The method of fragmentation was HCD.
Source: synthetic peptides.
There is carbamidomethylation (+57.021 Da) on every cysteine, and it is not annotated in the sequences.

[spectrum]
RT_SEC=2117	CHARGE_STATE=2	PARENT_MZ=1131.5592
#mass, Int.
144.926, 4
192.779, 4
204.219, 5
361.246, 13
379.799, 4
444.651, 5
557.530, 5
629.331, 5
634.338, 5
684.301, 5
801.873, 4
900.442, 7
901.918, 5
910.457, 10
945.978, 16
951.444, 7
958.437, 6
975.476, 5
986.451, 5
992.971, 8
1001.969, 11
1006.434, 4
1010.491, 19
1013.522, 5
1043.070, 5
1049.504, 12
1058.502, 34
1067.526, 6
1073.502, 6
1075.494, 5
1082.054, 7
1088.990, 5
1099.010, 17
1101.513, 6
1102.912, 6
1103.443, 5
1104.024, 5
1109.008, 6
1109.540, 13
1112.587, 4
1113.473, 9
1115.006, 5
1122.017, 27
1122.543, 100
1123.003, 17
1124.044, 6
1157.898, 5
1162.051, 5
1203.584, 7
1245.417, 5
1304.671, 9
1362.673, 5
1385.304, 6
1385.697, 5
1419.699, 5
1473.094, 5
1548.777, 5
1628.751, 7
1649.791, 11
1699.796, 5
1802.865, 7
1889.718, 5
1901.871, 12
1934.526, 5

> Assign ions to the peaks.
361.246 is y3 +TLK, 634.338 is y6 +ASD, 900.442 is y8 +HE, 1013.522 is y9 +L, 1304.671 is y11 +KY, 1419.699 is y12 +D, 1548.777 is y13 +E, 1649.791 is y14 +T, 910.457 is y16++ +GL, 945.978 is y17++ +A, 1010.491 is y18++ +E, 958.437 is b9, 1362.673 is b12 +KYL, 1628.751 is b14 +HE, 1699.796 is b15 +A, 1901.871 is b17 +SD, 951.444 is b17++, 1001.969 is b18++ +T, 1058.502 is b19++ +L, 1802.865 is y16-NH3, 992.971 is b18-H2O++, 1049.504 is b19-H2O++, 1122.543 is parent-H2O++

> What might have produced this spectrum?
{"IEEAGLTEDKYLHEASDTLK": "99%"}

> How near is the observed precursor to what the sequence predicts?
A theoretical m/z of 1131.5604 puts the error at -1.1 ppm.